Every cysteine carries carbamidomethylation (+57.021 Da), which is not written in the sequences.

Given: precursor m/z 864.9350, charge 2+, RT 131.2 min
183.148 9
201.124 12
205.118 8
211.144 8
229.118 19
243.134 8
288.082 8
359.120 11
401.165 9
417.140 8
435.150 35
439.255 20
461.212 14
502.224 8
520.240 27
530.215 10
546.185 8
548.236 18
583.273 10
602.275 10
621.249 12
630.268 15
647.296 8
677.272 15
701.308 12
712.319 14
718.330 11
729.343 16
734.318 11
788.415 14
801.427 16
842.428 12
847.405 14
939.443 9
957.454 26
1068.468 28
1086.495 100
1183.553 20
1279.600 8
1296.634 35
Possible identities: {"QVGDTVELDEPIVEVS": 0.90}
Modified residues: none
Chemical formula: C74H121N17O30
Precursor mass error: +5.2 ppm
Share of listed intensity explained: 51%
Bonds covered: 7 of 15
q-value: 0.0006
Precursor neutral mass: 1727.855 Da
Cleavage: one end was not made by the enzyme
Stretches of unproven order: Q1-E7, V13-E14, V15-S16
Peak identities:
m/z 1086.495: b10+
m/z 1296.634: b12+
m/z 957.454: b9+
m/z 1183.553: b11+
m/z 439.255: internal EPIV
m/z 229.118: internal VE
m/z 729.343: b7+
m/z 712.319: b7-NH3+
m/z 842.428: b8+
m/z 201.124: internal TV
m/z 583.273: b6-NH3+
m/z 183.148: internal PI-CO
m/z 939.443: b9-H2O+
m/z 211.144: internal PI
m/z 205.118: y2+
m/z 243.134: internal EL
m/z 1279.600: b12-NH3+

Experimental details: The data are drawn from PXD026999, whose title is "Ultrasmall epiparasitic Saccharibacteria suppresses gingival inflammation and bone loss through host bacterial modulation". The specimen is from Schaalia odontolytica. Recorded for this sample: material: cell wall; medium: brain heart infusion (BHI) broth; time: 24 h growth; extract: mutanolysin-released cell wall proteins. For digestion, trypsin was used. Data acquired on Orbitrap Fusion.